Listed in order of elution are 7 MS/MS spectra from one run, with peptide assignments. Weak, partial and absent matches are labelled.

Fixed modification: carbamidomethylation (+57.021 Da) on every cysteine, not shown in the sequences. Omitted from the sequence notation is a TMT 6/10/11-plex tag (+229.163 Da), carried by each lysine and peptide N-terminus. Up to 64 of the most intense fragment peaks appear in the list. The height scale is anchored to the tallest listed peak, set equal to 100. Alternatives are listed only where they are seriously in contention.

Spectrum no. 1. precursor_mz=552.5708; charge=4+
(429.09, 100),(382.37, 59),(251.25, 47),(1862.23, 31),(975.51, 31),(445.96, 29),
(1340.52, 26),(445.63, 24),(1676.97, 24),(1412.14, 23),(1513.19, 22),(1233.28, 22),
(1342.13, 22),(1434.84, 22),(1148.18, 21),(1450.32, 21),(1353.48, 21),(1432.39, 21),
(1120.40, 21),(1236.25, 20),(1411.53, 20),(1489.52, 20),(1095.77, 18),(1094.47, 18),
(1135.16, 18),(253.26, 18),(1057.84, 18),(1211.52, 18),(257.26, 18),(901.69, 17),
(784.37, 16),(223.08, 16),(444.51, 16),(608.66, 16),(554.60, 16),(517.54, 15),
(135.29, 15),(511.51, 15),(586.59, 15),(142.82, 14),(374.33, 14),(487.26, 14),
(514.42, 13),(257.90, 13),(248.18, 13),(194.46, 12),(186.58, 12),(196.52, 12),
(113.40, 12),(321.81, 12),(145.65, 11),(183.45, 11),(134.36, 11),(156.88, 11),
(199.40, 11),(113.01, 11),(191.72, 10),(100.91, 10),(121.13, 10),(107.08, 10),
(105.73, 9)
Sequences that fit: none found

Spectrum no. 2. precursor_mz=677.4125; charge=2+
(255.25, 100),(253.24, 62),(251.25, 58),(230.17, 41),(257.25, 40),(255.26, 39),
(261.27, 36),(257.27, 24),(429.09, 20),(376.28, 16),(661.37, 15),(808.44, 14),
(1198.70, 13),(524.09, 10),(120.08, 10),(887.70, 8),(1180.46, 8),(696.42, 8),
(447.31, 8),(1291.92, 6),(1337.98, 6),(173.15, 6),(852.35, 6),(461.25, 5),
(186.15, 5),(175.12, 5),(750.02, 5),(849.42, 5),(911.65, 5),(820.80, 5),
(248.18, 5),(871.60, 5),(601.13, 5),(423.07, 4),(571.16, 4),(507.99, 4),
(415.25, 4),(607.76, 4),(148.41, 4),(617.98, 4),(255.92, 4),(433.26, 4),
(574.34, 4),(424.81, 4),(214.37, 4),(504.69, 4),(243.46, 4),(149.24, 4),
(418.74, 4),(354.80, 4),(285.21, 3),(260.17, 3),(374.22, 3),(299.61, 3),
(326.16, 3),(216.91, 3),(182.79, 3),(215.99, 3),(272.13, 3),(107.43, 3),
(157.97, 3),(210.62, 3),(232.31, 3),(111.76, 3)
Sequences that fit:
  GSSLSFVAK, probability 85%
Molecular formula: C56[13C]8H106N12[15N]2O17
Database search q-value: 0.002
Assigned peaks: 120.08 (imm(F)); 230.17 (whole tag); 374.22 (b2); 376.28 (y1); 433.26 (a3); 447.31 (y2); 461.25 (b3); 574.34 (b4); 661.37 (b5); 808.44 (b6)

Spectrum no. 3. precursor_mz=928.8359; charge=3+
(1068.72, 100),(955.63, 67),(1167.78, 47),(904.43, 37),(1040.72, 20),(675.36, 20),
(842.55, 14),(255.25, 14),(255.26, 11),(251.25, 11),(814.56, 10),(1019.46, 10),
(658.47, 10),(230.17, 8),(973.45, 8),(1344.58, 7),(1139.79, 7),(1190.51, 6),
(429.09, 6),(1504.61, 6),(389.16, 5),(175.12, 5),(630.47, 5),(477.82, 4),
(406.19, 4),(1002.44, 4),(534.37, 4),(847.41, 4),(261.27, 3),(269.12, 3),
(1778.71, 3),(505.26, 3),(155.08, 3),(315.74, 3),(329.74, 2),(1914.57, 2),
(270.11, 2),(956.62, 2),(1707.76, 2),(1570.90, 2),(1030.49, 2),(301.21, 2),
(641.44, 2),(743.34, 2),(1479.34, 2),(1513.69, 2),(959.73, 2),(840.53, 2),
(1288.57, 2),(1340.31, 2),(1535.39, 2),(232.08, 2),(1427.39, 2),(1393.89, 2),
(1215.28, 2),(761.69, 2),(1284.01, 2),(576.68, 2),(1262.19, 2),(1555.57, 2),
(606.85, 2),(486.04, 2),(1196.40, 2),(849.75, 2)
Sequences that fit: no peptide assigned

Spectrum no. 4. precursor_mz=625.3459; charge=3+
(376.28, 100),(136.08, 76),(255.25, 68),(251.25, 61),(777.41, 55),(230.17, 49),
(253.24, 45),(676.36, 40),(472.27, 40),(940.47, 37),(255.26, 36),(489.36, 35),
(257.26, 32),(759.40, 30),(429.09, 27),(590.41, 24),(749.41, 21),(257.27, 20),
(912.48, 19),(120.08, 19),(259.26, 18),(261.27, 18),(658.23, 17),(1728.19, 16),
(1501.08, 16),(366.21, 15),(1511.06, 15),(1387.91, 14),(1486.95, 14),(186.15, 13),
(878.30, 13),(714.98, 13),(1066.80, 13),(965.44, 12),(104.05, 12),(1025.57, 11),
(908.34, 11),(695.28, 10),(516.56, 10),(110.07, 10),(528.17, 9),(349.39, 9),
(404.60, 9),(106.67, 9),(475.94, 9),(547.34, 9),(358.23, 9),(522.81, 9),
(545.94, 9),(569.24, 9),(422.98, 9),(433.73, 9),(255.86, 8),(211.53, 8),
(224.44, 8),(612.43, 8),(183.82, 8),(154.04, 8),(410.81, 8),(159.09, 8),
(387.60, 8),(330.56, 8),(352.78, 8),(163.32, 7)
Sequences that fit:
  QNFGTYVMNTIK, probability 98%
Molecular formula: C79[13C]8H138N18[15N]2O23S
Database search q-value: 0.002
Source protein: UDP-glucuronosyltransferase (A0A3Q2CUY6)
Protein positions: 83-94
Assigned peaks: 104.05 (imm(M)); 120.08 (imm(F)); 136.08 (imm(Y)); 230.17 (whole tag); 358.23 (b1); 376.28 (y1); 472.27 (b2); 489.36 (y2); 590.41 (y3); 676.36 (b4); 749.41 (a5); 759.40 (b5-H2O); 777.41 (b5); 912.48 (a6); 940.47 (b6)

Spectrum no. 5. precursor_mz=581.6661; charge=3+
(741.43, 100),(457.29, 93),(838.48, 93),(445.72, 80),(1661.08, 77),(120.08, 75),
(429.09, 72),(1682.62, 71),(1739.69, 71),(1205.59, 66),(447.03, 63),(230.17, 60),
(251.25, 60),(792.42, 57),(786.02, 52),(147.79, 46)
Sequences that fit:
  NLMFGLPPVEQLR, probability 90%
Molecular formula: C77[13C]4H132N19[15N]O20S
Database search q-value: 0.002
Source protein: Vitamin K-dependent gamma-carboxylase (A0A3Q2DWF2)
Protein positions: 725-737
Assigned peaks: 120.08 (imm(F)); 230.17 (whole tag); 457.29 (b2); 741.43 (y6); 792.42 (b5); 838.48 (y7)

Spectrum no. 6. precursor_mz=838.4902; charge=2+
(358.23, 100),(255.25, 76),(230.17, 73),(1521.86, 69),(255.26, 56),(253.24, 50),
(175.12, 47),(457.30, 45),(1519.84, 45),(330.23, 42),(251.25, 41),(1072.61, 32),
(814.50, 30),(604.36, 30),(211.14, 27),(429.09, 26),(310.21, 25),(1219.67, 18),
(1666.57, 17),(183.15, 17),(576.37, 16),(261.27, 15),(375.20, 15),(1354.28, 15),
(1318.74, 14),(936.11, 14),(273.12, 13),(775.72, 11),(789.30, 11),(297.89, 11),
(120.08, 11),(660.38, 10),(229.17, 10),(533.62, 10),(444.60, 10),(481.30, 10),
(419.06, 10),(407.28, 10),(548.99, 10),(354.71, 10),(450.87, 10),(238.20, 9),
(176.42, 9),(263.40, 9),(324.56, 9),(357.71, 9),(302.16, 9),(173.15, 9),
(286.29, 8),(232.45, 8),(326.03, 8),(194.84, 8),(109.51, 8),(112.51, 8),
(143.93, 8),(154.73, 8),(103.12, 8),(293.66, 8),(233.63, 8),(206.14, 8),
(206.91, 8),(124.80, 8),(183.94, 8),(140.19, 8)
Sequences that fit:
  QVFPLVVQFVDR, probability 70%
Assigned peaks: 120.08 (imm(F)); 175.12 (y1); 230.17 (whole tag); 273.12 (y2-NH3); 310.21 (internal PLV); 330.23 (a1); 358.23 (b1); 375.20 (internal VQF); 457.30 (b2); 576.37 (a3); 604.36 (b3); 814.50 (b5); 1072.61 (y9); 1219.67 (y10); 1318.74 (y11)

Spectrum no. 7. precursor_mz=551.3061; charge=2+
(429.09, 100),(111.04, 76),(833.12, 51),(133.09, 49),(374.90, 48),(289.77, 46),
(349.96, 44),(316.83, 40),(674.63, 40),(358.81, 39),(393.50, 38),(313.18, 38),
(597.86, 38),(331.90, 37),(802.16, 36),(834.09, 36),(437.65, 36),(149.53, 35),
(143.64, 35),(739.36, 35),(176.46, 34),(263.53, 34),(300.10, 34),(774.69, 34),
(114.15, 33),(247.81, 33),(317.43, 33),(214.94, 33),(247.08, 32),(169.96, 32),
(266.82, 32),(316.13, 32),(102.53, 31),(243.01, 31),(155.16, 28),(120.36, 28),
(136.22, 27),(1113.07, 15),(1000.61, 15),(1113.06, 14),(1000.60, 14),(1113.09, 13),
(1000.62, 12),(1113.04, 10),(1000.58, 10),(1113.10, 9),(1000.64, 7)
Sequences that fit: not identified

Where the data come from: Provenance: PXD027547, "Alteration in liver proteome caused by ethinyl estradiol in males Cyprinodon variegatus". Species: Cyprinodon variegatus. Experimental condition: run type: fraction series; material: liver; sex: male; TMT mix: 5 ethinyl estradiol 100 ng/L pools and 5 solvent control (DMSO) pools; time: 7 days exposure. Proteins were digested with trypsin. Which instrument? LTQ Orbitrap Elite.